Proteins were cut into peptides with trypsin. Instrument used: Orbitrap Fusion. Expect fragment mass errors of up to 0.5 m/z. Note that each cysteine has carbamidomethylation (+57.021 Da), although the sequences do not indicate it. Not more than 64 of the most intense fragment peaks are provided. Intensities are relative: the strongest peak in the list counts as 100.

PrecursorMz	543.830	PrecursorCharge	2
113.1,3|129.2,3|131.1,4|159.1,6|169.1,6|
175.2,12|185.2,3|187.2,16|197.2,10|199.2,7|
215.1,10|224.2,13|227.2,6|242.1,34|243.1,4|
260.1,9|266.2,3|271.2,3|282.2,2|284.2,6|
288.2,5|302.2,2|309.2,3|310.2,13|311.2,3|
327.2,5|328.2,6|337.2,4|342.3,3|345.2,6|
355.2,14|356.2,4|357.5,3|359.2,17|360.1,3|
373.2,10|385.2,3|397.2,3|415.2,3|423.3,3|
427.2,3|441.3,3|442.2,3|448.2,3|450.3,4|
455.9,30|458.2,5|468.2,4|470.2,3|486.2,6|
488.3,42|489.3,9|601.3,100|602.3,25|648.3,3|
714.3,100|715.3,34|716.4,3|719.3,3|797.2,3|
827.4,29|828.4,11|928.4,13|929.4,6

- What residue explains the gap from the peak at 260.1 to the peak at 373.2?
  Difference 113.1, in line with leucine or isoleucine (L/I) (residue mass 113.1).

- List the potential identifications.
  1) ASTLLIEALR	very high

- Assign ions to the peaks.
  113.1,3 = ?|129.2,3 = ?|131.1,4 = a2+|159.1,6 = b2+|169.1,6 = ?|
175.2,12 = y1+|185.2,3 = ?|187.2,16 = ?|197.2,10 = ?|199.2,7 = ?|
215.1,10 = ?|224.2,13 = ?|227.2,6 = ?|242.1,34 = b3-H2O+|243.1,4 = ?|
260.1,9 = b3+|266.2,3 = ?|271.2,3 = y2-NH3+|282.2,2 = ?|284.2,6 = ?|
288.2,5 = y2+|302.2,2 = ?|309.2,3 = ?|310.2,13 = ?|311.2,3 = ?|
327.2,5 = ?|328.2,6 = ?|337.2,4 = ?|342.3,3 = y3-NH3+|345.2,6 = a4+|
355.2,14 = b4-H2O+|356.2,4 = b4-H2O+ M+1|357.5,3 = ?|359.2,17 = y3+|360.1,3 = y3+ M+1|
373.2,10 = b4+|385.2,3 = ?|397.2,3 = ?|415.2,3 = ?|423.3,3 = ?|
427.2,3 = ?|441.3,3 = ?|442.2,3 = ?|448.2,3 = ?|450.3,4 = ?|
455.9,30 = y8-H2O++|458.2,5 = ?|468.2,4 = b5-H2O+|470.2,3 = y4-H2O+|486.2,6 = b5+|
488.3,42 = y4+|489.3,9 = y4+ M+1|601.3,100 = y5+|602.3,25 = y5+ M+1|648.3,3 = ?|
714.3,100 = y6+|715.3,34 = y6+ M+1|716.4,3 = ?|719.3,3 = ?|797.2,3 = ?|
827.4,29 = y7+|828.4,11 = y7+ M+1|928.4,13 = y8+|929.4,6 = y8+ M+1

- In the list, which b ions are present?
  b2, b3, b4 and b5.